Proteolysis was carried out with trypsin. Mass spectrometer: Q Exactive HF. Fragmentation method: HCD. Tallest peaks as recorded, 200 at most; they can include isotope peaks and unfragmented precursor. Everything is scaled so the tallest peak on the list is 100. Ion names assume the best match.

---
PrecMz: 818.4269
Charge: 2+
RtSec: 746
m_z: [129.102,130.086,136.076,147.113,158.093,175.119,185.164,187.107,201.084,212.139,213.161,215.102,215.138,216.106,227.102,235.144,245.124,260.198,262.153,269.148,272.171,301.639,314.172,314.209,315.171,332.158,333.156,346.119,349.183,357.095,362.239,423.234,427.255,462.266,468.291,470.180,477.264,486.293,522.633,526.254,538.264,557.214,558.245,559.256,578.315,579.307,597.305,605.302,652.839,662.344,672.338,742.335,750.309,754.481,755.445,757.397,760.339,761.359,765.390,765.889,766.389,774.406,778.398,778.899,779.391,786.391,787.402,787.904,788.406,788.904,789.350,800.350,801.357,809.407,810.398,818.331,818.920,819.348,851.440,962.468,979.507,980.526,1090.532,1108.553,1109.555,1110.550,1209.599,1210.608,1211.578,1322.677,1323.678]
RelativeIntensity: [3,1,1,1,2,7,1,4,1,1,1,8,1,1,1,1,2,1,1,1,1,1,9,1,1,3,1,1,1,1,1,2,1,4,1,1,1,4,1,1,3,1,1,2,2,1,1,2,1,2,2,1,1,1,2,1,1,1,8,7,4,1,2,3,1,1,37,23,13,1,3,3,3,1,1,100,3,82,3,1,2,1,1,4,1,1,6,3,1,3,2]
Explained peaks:
  147.113 y1
  362.239 y3
  477.264 y4
  578.315 y5
  851.440 y8
  979.507 y9
  1108.553 y10
  1209.599 y11
  605.302 y11(2+)
  1322.677 y12
  215.102 b2
  314.172 b3
  427.255 b4
  129.102 y1-H2O
  130.086 y1-NH3
  1090.532 y10-H2O
  652.839 y12-H2O(2+)
  187.107 a2
  314.209 int(VLT)
  216.106 b2 M+1
  1109.555 y10 M+1
  1110.550 y10 M+2
  1210.608 y11 M+1
  1323.678 y12 M+1
Rank 1: DVVLTEQSSVTDSKK
Chance of being right: 99%
Other contenders: none in contention
Modifications: none | Formula: C68H118N18O28 | Observed mass: 1634.839 Da | Order taken from the database: D1-V2, S8-V10, S13-K14